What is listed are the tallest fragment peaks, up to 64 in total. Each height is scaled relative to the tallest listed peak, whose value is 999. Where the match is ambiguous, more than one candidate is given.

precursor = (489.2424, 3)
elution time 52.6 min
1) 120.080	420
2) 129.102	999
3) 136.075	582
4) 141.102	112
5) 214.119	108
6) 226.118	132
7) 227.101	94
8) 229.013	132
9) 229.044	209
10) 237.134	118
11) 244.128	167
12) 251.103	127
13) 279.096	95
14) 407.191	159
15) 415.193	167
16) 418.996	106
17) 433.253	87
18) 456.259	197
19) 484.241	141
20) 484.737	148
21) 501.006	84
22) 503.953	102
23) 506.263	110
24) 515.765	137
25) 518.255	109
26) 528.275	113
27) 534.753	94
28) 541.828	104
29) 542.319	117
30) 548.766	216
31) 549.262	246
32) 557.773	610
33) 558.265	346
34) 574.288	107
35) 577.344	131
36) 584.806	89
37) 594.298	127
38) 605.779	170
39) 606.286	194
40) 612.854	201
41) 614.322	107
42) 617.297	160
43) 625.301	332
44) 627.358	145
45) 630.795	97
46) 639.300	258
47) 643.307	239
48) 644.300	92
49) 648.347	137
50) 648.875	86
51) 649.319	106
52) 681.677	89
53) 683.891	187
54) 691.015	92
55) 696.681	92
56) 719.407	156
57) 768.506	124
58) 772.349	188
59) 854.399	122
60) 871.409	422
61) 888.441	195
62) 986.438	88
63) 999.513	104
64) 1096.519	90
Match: KNGDLDEVKDYVA, 0.99
Mods: none; Formula: C63H100N16O24; Monoisotopic mass: 1464.7096 Da; Precursor error: -2.9 ppm; Bond coverage: 8 of 12; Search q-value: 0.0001; From protein: Myotrophin (MTPN, P58546); Location: 11-23; Taxon: Homo sapiens; Order not shown by the fragments: K1-D4, V12-A13
Peak assignments: {"Y immonium": 136.075, "b2-NH3": 226.118, "KDY internal": 407.191, "b4": 415.193, "VKDY internal": 506.263, "b5": 528.275, "b10-H2O²⁺": 548.766, "b10-NH3²⁺": 549.262, "b10²⁺": 557.773, "b6-H2O": 625.301, "b11-NH3²⁺": 630.795, "b11²⁺": 639.300, "b6": 643.307, "b7": 772.349, "b8-NH3": 854.399, "b8": 871.409, "b9": 999.513, "b10-H2O": 1096.519}

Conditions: organism=Homo sapiens. Recorded for this sample: material: frontal cortex; clinical group: Alzheimer's disease. The protease used was Lys-N. Peptides were fragmented with HCD and the spectra were recorded on Orbitrap Eclipse.